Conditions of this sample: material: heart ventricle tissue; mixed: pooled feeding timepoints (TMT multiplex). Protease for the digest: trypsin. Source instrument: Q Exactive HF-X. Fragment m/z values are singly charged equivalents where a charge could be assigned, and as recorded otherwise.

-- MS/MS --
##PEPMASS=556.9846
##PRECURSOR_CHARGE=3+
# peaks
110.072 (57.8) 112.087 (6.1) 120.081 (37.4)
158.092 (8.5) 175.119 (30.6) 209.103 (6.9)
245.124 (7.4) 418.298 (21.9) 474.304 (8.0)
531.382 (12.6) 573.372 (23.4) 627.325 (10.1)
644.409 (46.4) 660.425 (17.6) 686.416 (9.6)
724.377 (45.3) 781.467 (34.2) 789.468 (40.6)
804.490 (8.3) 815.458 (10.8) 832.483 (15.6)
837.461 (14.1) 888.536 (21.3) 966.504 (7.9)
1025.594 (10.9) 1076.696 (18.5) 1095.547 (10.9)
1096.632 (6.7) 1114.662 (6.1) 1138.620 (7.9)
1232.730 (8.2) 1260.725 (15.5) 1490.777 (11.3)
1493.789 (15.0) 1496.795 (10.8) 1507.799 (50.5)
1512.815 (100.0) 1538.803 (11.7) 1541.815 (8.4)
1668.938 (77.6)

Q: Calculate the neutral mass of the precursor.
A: 1667.932 Da, where the mass equals 3 times (m/z − 1.00728).

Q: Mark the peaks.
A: R-NH3 immonium = 112.087, F immonium = 120.081, y1-NH3 = 158.092, y1 = 175.119, y2-NH3 = 245.124, b1 = 418.298, y5 = 627.325, b3-NH3 = 686.416, y6 = 724.377, a4 = 804.490, b4-NH3 = 815.458, b4 = 832.483, y7 = 837.461, y8 = 966.504, b6-NH3 = 1025.594, y9 = 1095.547, b7-NH3 = 1096.632, a8 = 1232.730, b8 = 1260.725, p = 1668.938

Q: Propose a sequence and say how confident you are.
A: (tmtpro)-LREELPAFFSR, confident, 99%

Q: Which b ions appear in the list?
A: b1, b4 and b8.

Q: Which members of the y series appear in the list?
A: y1, y5, y6, y7, y8 and y9.

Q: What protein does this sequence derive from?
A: Uncharacterized protein C6orf136 homolog (CUNH6orf136, A0A9F2R520), residues 199 to 209.